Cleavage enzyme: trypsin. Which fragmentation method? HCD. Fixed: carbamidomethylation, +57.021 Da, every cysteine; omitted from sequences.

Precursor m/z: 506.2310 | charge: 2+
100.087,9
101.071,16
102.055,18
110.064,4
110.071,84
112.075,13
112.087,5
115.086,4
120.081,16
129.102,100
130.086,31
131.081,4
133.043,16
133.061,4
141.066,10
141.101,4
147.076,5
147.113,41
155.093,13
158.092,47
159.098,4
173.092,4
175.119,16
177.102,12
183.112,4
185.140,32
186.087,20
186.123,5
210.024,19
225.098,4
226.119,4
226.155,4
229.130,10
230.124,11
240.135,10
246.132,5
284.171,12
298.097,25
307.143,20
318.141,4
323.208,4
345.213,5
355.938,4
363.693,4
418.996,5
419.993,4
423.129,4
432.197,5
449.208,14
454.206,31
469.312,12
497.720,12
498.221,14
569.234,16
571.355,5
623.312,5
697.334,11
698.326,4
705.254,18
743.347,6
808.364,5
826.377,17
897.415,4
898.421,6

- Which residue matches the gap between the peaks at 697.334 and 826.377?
  The gap is 129.043, which matches glutamate (E), residue mass 129.043.

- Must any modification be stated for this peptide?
  No reportable modification.

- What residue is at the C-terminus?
  K, that is, lysine.

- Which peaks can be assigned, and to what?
  147.113 y1; 307.143 y2; 454.206 y3; 569.234 y4; 697.334 y5; 826.377 y6; 897.415 y7; 449.208 y7(2+); 186.087 b2; 129.102 y1-H2O; 130.086 y1-NH3; 808.364 y6-H2O; 158.092 a2; 497.720 prec-NH3(2+); 423.129 internal DFC; 102.055 imm(E); 120.081 imm(F); 133.043 imm(C(cam)); 498.221 prec-NH3(2+) isotope

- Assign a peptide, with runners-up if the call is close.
  NAEKDFCK
Match probability: 0.99

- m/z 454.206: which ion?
  Peak m/z 454.206 -> y3: the last 3 residues (FCK), charge 1+.

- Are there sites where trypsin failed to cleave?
  The count is 1, after K4.

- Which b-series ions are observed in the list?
  b2.